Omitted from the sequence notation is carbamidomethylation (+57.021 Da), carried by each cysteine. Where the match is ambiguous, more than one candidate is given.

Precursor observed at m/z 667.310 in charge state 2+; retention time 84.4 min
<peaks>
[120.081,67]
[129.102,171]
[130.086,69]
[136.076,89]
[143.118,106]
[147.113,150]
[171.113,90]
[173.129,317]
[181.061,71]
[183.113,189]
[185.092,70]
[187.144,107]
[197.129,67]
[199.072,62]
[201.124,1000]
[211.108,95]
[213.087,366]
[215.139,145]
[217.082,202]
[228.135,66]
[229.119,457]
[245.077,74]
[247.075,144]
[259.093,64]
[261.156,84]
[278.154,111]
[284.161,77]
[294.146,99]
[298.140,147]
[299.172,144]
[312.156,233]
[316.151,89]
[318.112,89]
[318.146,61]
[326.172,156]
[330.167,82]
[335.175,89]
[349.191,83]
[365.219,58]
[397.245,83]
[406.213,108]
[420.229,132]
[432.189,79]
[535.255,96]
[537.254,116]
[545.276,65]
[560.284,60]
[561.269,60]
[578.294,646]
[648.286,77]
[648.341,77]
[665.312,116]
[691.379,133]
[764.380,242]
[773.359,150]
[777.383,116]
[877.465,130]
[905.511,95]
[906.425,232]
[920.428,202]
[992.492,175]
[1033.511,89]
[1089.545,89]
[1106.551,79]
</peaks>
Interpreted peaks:
* 147.113 = y(1)
* 278.154 = y(2)
* 335.175 = y(3)
* 406.213 = y(4)
* 537.254 = y(5)
* 665.312 = y(6)
* 764.380 = y(7)
* 877.465 = y(8)
* 992.492 = y(9)
* 1089.545 = y(10)
* 545.276 = y(10)^2
* 245.077 = b(2)
* 129.102 = y(1)-H2O
* 130.086 = y(1)-NH3
* 318.146 = y(3)-NH3
* 648.286 = y(6)-NH3
* 217.082 = a(2)
* 326.172 = int PDI
Rank 1: DEPDIVQMAGMK 99%
Modifications: none; Calculated mass: 1332.6054 Da; From protein: MORN repeat protein (HMPREF0397_1393, D5RDV8); Residues: 81-92; Protein's organism: Fusobacterium nucleatum; Neutral mass: 1332.605 Da; Residues the ladder does not order: D1-E2
Another precursor seems to contribute: AVQIFGGYGYTR [z=2] - b(2) 171.113, b(3) 299.172, y(7) 773.359, y(8) 920.428, y(9) 1033.511

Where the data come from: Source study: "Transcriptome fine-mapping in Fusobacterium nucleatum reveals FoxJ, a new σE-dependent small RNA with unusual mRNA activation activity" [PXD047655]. The sample was taken from Fusobacterium nucleatum subsp. nucleatum ATCC 23726. The sample: strain: ATCC 23726; material: cells; genome: NZ_CP028109.1. Protein digestion was performed with trypsin. Mass spectrometer Orbitrap Fusion, fragmentation HCD.